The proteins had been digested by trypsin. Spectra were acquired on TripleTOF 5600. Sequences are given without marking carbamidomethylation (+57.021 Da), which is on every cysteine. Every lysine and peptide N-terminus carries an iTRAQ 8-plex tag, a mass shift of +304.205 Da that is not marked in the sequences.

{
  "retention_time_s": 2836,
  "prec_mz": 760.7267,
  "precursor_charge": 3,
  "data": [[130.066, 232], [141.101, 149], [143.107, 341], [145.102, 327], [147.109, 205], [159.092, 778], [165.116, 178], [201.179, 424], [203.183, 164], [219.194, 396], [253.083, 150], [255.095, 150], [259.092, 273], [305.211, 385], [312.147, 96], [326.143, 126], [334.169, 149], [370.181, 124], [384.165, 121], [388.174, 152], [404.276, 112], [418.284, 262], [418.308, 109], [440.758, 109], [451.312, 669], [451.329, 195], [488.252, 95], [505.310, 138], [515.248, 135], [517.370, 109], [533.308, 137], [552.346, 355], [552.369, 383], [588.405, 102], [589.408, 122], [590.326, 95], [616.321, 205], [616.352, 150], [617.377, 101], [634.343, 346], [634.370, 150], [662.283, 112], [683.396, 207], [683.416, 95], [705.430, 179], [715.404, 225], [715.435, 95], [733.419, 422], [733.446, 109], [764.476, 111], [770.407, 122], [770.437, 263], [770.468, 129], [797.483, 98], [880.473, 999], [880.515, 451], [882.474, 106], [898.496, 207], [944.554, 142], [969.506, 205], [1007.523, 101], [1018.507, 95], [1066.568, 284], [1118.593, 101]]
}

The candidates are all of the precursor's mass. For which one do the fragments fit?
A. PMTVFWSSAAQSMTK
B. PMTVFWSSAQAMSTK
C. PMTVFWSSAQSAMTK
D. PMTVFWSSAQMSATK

Which one? A, PMTVFWSSAAQSMTK.

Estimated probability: 99%
Assignments:
immonium W: 159.092
whole tag: 305.211
y1: 451.312
a2: 505.310
b2: 533.308
y2: 552.369
b3-H2O: 616.352
b3: 634.343
y3: 683.416
a4: 705.430
b4-H2O: 715.404
b4: 733.419
y4: 770.437
b5: 880.473
y5: 898.496
b6: 1066.568